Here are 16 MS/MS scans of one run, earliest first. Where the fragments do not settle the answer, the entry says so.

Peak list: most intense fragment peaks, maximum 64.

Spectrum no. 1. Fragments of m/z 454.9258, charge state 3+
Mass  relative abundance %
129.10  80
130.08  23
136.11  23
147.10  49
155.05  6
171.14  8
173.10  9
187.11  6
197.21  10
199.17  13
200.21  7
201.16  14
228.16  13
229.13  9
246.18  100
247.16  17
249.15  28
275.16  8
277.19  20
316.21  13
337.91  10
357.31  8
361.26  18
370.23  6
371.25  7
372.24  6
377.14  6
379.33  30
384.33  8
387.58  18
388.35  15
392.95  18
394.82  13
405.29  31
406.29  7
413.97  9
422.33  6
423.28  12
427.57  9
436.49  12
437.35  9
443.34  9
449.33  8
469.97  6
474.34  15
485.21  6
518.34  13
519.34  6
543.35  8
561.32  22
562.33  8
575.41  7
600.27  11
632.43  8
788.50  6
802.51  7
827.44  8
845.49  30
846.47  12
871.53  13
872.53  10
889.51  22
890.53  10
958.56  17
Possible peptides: {"KYLLGGTS(-h2o)SIDVK": "about even, 50%", "KYLLGGT(-h2o)SSIDVK": "less likely, 35%", "anything else": "less likely, 15%"}
Positional isomers that this scan does not fully resolve.
Labelled peaks under the best match: 246.18 y2, 129.10 y1-18, 147.10 y1, 405.29 b3, 845.49 y9, 136.11 Y immonium, 889.51 b9, 561.32 y5, 361.26 y3, 392.95 b8-18^2+, 958.56 y10, 474.34 y4, 394.82 y8^2+, 518.34 b4, 228.16 y2-18, 871.53 b9-18, 436.49 b9-18^2+, 423.28 y9^2+, 846.47 y9 isotope, 890.53 b9 isotope, 543.35 y5-18, 562.33 y5 isotope, 632.43 b6, 827.44 y9-18, 275.16 b2-17, 575.41 b5, 406.29 b3 isotope, 802.51 b8, 519.34 b4 isotope, 788.50 y8

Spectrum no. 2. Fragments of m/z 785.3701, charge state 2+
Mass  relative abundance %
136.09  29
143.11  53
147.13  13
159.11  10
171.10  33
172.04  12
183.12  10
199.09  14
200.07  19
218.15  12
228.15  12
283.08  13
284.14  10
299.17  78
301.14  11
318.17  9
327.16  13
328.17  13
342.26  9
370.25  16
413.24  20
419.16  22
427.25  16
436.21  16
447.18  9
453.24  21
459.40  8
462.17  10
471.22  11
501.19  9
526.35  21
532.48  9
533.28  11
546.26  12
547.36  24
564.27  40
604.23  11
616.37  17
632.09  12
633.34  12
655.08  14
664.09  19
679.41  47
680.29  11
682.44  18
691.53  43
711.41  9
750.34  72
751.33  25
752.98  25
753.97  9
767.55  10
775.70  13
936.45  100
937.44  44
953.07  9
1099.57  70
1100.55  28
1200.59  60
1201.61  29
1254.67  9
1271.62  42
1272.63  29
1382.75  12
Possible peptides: {"AVQATYWADQW(diox)AK": "highly likely, 90%"}
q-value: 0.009
Labelled peaks: 936.45 y7, 299.17 b3, 750.34 y6, 1099.57 y8, 1200.59 y9, 143.11 a2, 679.41 y5, 937.44 y7 isotope, 691.53 y11-18^2+, 1271.62 y10, 564.27 y4, 171.10 b2, 136.09 Y immonium, 1272.63 y10 isotope, 1201.61 y9 isotope, 1100.55 y8 isotope, 751.33 y6 isotope, 547.36 y4-17, 453.24 b5-18, 616.37 b6-18, 436.21 y3, 370.25 b4, 147.13 y1, 218.15 y2, 546.26 y4-18, 471.22 b5, 680.29 y5 isotope, 159.11 W immonium, 342.26 a4

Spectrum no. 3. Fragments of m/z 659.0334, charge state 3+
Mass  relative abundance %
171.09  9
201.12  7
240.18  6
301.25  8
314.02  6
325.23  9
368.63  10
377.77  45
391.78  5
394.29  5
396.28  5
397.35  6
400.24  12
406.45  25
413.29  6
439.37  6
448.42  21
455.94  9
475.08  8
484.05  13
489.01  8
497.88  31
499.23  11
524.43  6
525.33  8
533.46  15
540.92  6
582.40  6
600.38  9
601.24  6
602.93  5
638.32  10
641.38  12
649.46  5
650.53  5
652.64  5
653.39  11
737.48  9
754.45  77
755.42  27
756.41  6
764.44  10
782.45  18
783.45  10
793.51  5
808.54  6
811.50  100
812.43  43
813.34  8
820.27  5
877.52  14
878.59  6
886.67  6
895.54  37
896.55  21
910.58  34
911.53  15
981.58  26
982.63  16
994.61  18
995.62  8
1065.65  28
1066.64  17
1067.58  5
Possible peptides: {"EKPQVAEIVAVGPGTVVD(-h2o)GK": "highly likely, 85%", "anything else": "less likely, 15%"}
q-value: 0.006
Labelled peaks: 811.50 y9, 754.45 y8, 377.77 y8^2+, 812.43 y9 isotope, 895.54 b8, 910.58 y10, 497.88 b9^2+, 1065.65 b10, 755.42 y8 isotope, 981.58 y11, 406.45 y9^2+, 448.42 b8^2+, 896.55 b8 isotope, 782.45 b7, 994.61 b9, 1066.64 b10 isotope, 982.63 y11 isotope, 533.46 b10^2+, 911.53 y10 isotope, 877.52 b8-18 or b18-18^2+, 400.24 y4, 499.23 y5, 653.39 b6, 783.45 b7 isotope, 764.44 b7-18, 455.94 y10^2+, 600.38 y6, 995.62 b9 isotope, 301.25 y3, 886.67 b18^2+, 540.92 y12^2+, 524.43 b10-18^2+, 240.18 b2-18, 793.51 y9-18, 391.78 b7^2+

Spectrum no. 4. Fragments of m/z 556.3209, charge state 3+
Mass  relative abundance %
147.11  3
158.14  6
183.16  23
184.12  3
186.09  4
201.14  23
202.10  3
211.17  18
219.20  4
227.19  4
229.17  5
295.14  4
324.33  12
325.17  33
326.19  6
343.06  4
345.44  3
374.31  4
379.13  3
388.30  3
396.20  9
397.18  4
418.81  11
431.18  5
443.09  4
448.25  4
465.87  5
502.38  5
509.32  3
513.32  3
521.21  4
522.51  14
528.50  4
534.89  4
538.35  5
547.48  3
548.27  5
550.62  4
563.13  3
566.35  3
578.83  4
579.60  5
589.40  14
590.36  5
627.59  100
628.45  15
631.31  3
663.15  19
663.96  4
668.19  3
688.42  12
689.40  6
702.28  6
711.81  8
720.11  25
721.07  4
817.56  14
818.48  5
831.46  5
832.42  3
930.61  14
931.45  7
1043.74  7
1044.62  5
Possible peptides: {"EVNAPLILQ(deam)VSAGARK": "highly likely, 95%"}
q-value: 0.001
Labelled peaks: 627.59 y12^2+, 325.17 b3-18, 720.11 y14^2+, 201.14 a2, 663.15 y13^2+, 211.17 b2-18, 930.61 y9, 817.56 y8, 522.51 y10^2+, 589.40 y6, 688.42 y7, 418.81 y12^3+, 396.20 b4-18, 931.45 y9 isotope, 1043.74 y10, 689.40 y7 isotope, 502.38 y5, 1044.62 y10 isotope, 229.17 b2, 590.36 y6 isotope, 818.48 y8 isotope, 465.87 y9^2+, 374.31 y3, 147.11 y1

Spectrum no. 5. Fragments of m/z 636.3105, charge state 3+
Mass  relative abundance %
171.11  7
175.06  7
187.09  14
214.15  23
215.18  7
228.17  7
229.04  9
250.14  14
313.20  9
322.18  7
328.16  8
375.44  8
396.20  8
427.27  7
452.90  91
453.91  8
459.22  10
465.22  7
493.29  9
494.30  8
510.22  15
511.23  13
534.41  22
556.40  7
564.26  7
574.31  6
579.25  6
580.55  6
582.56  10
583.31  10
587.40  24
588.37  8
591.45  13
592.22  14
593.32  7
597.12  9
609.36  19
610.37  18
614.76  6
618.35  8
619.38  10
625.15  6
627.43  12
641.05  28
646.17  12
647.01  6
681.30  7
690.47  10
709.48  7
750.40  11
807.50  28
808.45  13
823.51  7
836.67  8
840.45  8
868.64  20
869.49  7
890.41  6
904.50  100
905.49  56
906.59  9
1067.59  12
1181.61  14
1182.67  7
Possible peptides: {"EGLNNVVNYPGYGAHFR": "almost certain, 99%"}
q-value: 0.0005
Labelled peaks: 904.50 y8, 452.90 y8^2+, 905.49 y8 isotope, 807.50 y7, 641.05 y11^2+, 587.40 y5, 534.41 y9^2+, 609.36 b6-18, 510.22 b5-18, 1181.61 y10, 187.09 b2, 808.45 y7 isotope, 591.45 y10^2+, 1067.59 y9, 627.43 b6, 750.40 y6, 690.47 y12^2+, 459.22 y3, 588.37 y5 isotope, 840.45 b8, 396.20 b4-18, 175.06 y1, 823.51 b8-17, 709.48 b7-17, 1182.67 y10 isotope, 322.18 y2, 579.25 b11^2+

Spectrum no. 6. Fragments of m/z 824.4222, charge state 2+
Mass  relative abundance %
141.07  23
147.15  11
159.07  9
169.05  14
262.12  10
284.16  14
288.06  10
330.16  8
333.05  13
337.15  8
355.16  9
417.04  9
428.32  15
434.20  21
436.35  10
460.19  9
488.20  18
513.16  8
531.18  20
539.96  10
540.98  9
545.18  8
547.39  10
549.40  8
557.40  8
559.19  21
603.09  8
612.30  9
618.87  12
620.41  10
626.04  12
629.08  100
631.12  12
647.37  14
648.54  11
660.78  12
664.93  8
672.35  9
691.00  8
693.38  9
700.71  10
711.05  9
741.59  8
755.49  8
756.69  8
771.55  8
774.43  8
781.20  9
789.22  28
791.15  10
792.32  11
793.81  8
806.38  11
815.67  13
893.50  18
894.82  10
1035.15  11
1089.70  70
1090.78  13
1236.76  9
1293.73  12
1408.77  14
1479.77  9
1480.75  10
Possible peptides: {"APADGFPVGTTTVTWK": "almost certain, 98%"}
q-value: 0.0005
Labelled peaks: 1089.70 y10, 789.22 y15^2+, 141.07 a2, 434.20 y3, 559.19 b6, 531.18 a6, 893.50 y8, 647.37 y12^2+, 1408.77 y13, 169.05 b2, 815.67 prec-18^2+, 1090.78 y10 isotope, 333.05 y2, 618.87 y11^2+, 1293.73 y12, 147.15 y1, 1480.75 y14 isotope, 355.16 b4, 159.07 W immonium, 1479.77 y14, 1236.76 y11, 755.49 b8, 545.18 y10^2+, 337.15 b4-18

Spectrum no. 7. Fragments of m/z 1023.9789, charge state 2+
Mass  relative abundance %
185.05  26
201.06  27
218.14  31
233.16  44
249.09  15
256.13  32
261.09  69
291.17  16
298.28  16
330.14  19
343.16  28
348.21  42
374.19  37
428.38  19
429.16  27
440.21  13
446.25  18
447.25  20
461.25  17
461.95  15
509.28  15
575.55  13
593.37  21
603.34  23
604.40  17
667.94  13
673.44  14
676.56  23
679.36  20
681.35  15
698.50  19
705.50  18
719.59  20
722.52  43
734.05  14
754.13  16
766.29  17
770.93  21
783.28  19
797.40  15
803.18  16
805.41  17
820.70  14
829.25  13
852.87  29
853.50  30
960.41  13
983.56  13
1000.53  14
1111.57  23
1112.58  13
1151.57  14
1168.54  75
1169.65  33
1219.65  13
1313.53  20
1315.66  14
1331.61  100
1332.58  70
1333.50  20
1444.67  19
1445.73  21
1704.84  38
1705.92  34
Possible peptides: {"AAISPYIYGGNW(diox)EFNNAK": "highly likely, 85%", "anything else": "less likely, 15%"}
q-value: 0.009
Labelled peaks: 1331.61 y11, 1168.54 y10, 1332.58 y11 isotope, 722.52 y6, 1704.84 y14, 1705.92 y14 isotope, 1169.65 y10 isotope, 256.13 b3, 218.14 y2, 852.87 y14^2+, 343.16 b4, 429.16 y4-17, 1111.57 y9, 603.34 b6, 593.37 y5, 1445.73 y12 isotope, 1444.67 y12, 698.50 b7-18, 446.25 y4, 1151.57 y10-17, 440.21 b5, 1112.58 y9 isotope

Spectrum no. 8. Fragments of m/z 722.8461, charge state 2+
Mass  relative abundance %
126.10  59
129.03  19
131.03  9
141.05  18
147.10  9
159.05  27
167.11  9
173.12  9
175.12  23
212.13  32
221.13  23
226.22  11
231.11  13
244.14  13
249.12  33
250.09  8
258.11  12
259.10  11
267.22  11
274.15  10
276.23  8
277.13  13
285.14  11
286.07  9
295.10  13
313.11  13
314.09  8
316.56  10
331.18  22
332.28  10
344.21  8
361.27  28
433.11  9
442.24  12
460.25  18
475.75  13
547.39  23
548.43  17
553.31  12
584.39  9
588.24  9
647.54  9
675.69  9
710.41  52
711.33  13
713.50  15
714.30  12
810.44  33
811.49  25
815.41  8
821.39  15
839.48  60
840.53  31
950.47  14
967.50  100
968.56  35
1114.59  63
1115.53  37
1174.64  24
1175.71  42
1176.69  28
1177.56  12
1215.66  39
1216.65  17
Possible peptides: {"GTATFQQ(deam)YWSVR": "highly likely, 95%"}
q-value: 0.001
Labelled peaks: 967.50 y7, 1114.59 y8, 839.48 y6, 710.41 y5, 1215.66 y9, 1115.53 y8 isotope, 968.56 y7 isotope, 212.13 b3-18, 840.53 y6 isotope, 361.27 y3, 175.12 y1, 547.39 y4, 331.18 b4, 460.25 b5-18, 141.05 b2-18, 1216.65 y9 isotope, 821.39 y6-18, 950.47 y7-17, 711.33 y5 isotope, 313.11 b4-18, 274.15 y2, 588.24 b6-18, 131.03 a2, 344.21 y3-17

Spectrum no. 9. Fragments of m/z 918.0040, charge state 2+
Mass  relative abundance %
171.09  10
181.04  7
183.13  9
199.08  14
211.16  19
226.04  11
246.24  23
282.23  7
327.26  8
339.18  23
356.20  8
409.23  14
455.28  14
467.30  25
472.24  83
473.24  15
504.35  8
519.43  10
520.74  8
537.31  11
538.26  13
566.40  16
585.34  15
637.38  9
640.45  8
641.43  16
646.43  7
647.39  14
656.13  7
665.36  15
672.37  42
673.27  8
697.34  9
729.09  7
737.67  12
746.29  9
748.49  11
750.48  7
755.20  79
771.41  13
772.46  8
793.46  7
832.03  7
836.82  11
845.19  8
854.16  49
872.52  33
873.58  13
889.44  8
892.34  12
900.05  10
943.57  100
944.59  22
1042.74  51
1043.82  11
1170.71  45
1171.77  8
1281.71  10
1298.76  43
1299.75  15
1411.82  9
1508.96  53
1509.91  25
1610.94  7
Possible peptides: {"GAPTPIQQVATVSIPEAR": "almost certain, 99%"}
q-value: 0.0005
Labelled peaks: 943.57 y9, 472.24 y4, 755.20 y14^2+, 1508.96 y14, 1042.74 y10, 854.16 y16^2+, 1170.71 y11, 1298.76 y12, 672.37 y6, 872.52 y8, 1509.91 y14 isotope, 246.24 y2, 944.59 y9 isotope, 473.24 y4 isotope, 1299.75 y12 isotope, 665.36 b7, 585.34 y5, 647.39 b7-18, 455.28 y4-17, 873.58 y8 isotope, 771.41 y7, 226.04 b3, 537.31 b6, 1043.82 y10 isotope, 1281.71 y12-17, 519.43 b6-18, 637.38 a7, 1411.82 y13, 889.44 y17^2+, 1171.77 y11 isotope, 772.46 y7 isotope, 673.27 y6 isotope, 327.26 b4, 845.19 y16-18^2+, 793.46 b8

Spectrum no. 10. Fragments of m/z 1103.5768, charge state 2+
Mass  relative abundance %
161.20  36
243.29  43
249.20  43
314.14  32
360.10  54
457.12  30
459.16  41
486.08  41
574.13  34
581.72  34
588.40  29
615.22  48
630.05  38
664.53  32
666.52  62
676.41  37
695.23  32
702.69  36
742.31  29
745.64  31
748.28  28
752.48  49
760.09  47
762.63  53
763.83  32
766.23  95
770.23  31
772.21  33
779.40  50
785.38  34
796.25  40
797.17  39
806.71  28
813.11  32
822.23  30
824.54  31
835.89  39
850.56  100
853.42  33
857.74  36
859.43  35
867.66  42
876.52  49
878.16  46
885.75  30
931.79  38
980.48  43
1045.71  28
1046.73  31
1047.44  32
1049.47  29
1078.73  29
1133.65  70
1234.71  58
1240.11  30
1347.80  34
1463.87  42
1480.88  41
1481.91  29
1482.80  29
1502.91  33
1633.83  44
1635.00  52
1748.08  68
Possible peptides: {"LDMVLGNDITSPVAIKEFDK selected as M+1": "highly likely, 90%", "LDMVLGN(deam)DITSPVAIKEFDK": "less likely, 10%"}
The extra dalton could be deamidation or an isotope peak.
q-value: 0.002
Labelled peaks under the best match: 850.56 y7, 1133.65 y10, 666.52 y5, 1234.71 y11, 360.10 b3, 1635.00 y15 isotope, 779.40 y6, 1633.83 y15, 459.16 b4, 1347.80 y12, 1046.73 y9 or y19^2+

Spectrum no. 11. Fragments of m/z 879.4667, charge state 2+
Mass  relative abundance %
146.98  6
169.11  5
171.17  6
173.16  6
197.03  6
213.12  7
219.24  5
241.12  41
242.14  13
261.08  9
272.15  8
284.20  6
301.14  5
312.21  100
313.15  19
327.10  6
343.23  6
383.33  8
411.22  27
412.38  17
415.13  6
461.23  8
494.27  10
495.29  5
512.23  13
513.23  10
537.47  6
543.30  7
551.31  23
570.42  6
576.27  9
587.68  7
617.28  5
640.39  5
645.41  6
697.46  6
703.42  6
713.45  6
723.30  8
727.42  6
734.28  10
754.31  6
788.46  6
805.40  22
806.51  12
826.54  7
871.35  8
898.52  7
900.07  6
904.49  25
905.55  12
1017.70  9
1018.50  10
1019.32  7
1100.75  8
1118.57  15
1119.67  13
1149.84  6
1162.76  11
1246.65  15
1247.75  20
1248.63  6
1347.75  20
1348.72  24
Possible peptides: {"(fo)-VIAVTGATLVNDDSLNK": "highly likely, 85%", "anything else": "less likely, 15%"}
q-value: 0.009
Labelled peaks: 312.21 b3, 241.12 b2, 411.22 b4, 904.49 y8, 551.31 b6-18, 805.40 y7, 1347.75 y13, 1118.57 y10, 1246.65 y12, 1119.67 y10 isotope, 512.23 b5, 806.51 y7 isotope, 905.55 y8 isotope, 494.27 b5-18, 261.08 y2, 576.27 y5, 1017.70 y9, 461.23 y4, 383.33 a4, 213.12 a2, 826.54 a9, 284.20 a3, 713.45 a8, 146.98 y1, 640.39 b7

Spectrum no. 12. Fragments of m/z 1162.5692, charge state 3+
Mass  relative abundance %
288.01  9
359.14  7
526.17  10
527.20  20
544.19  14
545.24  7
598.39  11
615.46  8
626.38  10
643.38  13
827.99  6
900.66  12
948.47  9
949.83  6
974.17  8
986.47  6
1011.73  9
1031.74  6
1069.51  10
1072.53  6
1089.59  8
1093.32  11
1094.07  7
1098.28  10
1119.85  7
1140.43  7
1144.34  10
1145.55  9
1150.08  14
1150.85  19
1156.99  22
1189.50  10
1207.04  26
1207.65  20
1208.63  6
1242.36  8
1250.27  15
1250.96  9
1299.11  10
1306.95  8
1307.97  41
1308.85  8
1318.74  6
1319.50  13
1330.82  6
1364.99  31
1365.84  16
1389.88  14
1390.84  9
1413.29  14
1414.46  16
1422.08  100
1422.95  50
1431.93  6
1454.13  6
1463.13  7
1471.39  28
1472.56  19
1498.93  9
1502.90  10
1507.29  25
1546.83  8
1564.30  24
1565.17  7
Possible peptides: {"SAEANAVNNN(deam)SLNYENLYIAEAFATQGPTLKR selected as M+1": "less likely, 35%", "SAEANAVNN(deam)NSLNYENLYIAEAFATQGPTLKR selected as M+1": "less likely, 25%", "SAEANAVN(deam)NNSLNYENLYIAEAFATQGPTLKR selected as M+1": "less likely, 10%", "SAEANAVNNNSLNYEN(deam)LYIAEAFATQGPTLKR selected as M+1": "less likely, 10%", "anything else": "less likely, 20%"}
Labelled peaks under the best match: 1422.08 y25^2+, 1307.97 y23^2+, 1364.99 y24^2+, 1471.39 y26^2+, 1207.04 y21^2+, 527.20 b6-17, 1250.27 y22^2+, 1389.88 y13, 544.19 b6, 1150.08 y20^2+, 643.38 b7, 900.66 y8, 1093.32 y19^2+, 1189.50 y11, 1502.90 y14, 626.38 b7-17, 1011.73 y18^2+, 288.01 b3, 948.47 y25^3+, 1390.84 y13 isotope, 615.46 a7, 359.14 b4, 1318.74 y12, 986.47 b10

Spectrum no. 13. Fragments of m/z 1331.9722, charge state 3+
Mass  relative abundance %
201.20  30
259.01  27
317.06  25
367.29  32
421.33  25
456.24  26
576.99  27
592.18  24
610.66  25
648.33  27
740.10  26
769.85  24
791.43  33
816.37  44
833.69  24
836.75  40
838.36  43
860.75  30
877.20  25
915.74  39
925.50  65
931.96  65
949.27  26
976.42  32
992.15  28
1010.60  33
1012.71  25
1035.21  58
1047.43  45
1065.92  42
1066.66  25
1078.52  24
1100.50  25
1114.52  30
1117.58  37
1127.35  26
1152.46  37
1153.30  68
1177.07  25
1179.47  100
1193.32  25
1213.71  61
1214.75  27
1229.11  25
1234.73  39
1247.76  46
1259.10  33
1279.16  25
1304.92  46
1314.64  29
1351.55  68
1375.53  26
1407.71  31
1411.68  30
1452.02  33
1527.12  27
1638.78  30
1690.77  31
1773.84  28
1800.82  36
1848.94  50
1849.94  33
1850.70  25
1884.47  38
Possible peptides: {"DIFPVTIKNNAPTDYPIGSTPITWTATDENNNEDTK selected as M+1": "highly likely, 90%"}
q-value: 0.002
Labelled peaks: 1179.47 y10, 1351.55 y12, 1213.71 b11, 1848.94 y16, 1047.43 y19^2+, 1152.46 y21^2+, 1849.94 y16 isotope, 1407.71 b26^2+, 1638.78 y14, 201.20 a2, 1411.68 b13, 1214.75 b11 isotope, 1229.11 b23^2+, 1078.52 y9

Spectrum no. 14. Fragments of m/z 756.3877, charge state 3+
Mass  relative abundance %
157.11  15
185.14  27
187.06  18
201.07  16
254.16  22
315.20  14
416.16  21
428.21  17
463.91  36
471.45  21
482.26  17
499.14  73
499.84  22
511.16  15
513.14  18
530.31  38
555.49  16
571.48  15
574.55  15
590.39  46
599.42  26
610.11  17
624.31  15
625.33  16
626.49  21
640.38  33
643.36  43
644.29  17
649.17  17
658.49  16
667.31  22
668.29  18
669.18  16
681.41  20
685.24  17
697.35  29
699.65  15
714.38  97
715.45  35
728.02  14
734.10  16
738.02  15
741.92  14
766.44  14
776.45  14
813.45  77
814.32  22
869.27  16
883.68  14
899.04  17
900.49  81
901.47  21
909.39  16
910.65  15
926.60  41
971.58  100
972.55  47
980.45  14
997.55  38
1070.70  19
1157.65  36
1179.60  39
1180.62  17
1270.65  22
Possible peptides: {"LANEAGEQIALSVASVALNDD(-h2o)GK": "about even, 50%", "LANEAGEQIALSVASVALND(-h2o)DGK": "about even, 40%"}
Positional isomers that this scan does not fully resolve.
Labelled peaks under the best match: 971.58 y10, 714.38 y7, 900.49 y9, 813.45 y8 or b8, 972.55 y10 isotope, 590.39 b12-18^2+, 643.36 y6, 926.60 b19^2+ or b9, 997.55 b10, 530.31 y5, 463.91 b9^2+, 1157.65 y12, 715.45 y7 isotope, 697.35 y7-17, 185.14 b2, 599.42 b12^2+, 667.31 b7-18, 1270.65 y13, 416.16 y4, 901.47 y9 isotope, 1070.70 y11, 428.21 b4, 649.17 b13^2+, 685.24 b7, 482.26 b5-17, 644.29 y6 isotope, 625.33 y6-18, 157.11 a2, 728.02 y15^2+ or b15^2+

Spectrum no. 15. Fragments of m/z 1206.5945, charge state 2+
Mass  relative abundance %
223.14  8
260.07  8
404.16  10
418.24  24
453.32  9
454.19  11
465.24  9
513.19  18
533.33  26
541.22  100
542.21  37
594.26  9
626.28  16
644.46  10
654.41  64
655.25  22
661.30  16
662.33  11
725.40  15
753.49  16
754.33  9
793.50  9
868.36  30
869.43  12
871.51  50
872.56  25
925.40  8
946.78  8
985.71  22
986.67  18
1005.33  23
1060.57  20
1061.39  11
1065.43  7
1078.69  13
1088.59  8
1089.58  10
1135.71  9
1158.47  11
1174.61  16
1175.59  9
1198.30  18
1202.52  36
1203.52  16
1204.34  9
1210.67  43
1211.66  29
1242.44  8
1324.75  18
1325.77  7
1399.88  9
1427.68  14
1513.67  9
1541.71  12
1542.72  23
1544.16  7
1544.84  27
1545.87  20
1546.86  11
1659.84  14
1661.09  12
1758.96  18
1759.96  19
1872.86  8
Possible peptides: {"(fo)-DIFHIVDGYNPQNPIQDGTIK": "more likely than not, 80%", "anything else": "less likely, 20%"}
Labelled peaks: 541.22 b4, 654.41 b5, 871.51 y8, 1210.67 y11, 542.21 b4 isotope, 1202.52 b10, 868.36 b7, 1211.66 y11 isotope, 1544.84 y14, 533.33 y5, 872.56 y8 isotope, 418.24 y4, 1005.33 y18^2+, 655.25 b5 isotope, 985.71 y9, 1060.57 a9, 1545.87 y14 isotope, 1759.96 y16 isotope, 513.19 a4, 1758.96 y16, 1324.75 y12, 1203.52 b10 isotope, 661.30 y6, 753.49 b6, 1174.61 a10, 626.28 a5, 725.40 a6, 1659.84 y15, 1427.68 b12, 1078.69 y19^2+, 1541.71 b13, 869.43 b7 isotope, 404.16 b3, 754.33 b6 isotope, 1088.59 b9, 925.40 b8, 1325.77 y12 isotope

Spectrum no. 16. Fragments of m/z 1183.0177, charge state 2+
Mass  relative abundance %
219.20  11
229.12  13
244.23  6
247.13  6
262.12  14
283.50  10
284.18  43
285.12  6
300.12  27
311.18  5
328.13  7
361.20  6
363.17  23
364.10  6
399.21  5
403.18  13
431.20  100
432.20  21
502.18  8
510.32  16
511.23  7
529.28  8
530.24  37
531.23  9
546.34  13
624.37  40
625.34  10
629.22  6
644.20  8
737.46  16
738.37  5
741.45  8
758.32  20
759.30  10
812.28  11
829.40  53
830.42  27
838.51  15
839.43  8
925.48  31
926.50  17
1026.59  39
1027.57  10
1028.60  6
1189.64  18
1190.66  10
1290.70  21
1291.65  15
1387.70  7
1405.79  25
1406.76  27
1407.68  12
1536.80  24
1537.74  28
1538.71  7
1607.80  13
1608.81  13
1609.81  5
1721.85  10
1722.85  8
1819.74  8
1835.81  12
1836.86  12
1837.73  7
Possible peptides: {"D(-h2o)DAFVNNAMDTYTSTLNFTDK": "about even, 45%", "DD(-h2o)AFVNNAMDTYTSTLNFTDK": "about even, 45%"}
Positional isomers that this scan does not fully resolve.
Labelled peaks under the best match: 431.20 b4, 829.40 b8, 284.18 b3, 624.37 y5, 1026.59 y9, 530.24 b5, 925.48 y8, 1537.74 y13 isotope, 1406.76 y12 isotope, 830.42 b8 isotope, 1405.79 y12, 1536.80 y13, 363.17 y3, 432.20 b4 isotope, 1290.70 y11, 758.32 b7, 1189.64 y10, 926.50 y8 isotope, 510.32 y4, 737.46 y6, 838.51 y7, 1291.65 y11 isotope, 262.12 y2, 403.18 a4, 1608.81 y14 isotope, 1607.80 y14, 1836.86 y16 isotope, 1835.81 y16, 812.28 b8-17, 1027.57 y9 isotope, 1190.66 y10 isotope, 1721.85 y15, 625.34 y5 isotope, 759.30 b7 isotope, 531.23 b5 isotope, 1722.85 y15 isotope, 644.20 b6, 502.18 a5, 839.43 y7 isotope, 741.45 b7-17, 511.23 y4 isotope, 1387.70 y12-18, 364.10 y3 isotope, 244.23 y2-18, 738.37 y6 isotope

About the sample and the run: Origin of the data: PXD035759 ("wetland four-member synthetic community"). A four-species synthetic wetland community (cellulolytic fermenter, sulfate reducer, hydrogenotrophic and acetoclastic methanogens) was grown on cellulose for 7 days, with or without daily sulfate addition, to study cross-feeding and the response to sulfate intrusion. Cell pellets lysed in SDS/DTT buffer at 60 °C, TCA/acetone precipitation, filter-aided sample preparation with Trypsin/LysC digestion; 2D-LC-MS/MS, label-free, on an Orbitrap instrument. The digesting enzyme was trypsin. Acquisition: HCD on LTQ Orbitrap Elite. Expect fragment mass errors of up to 0.5 m/z.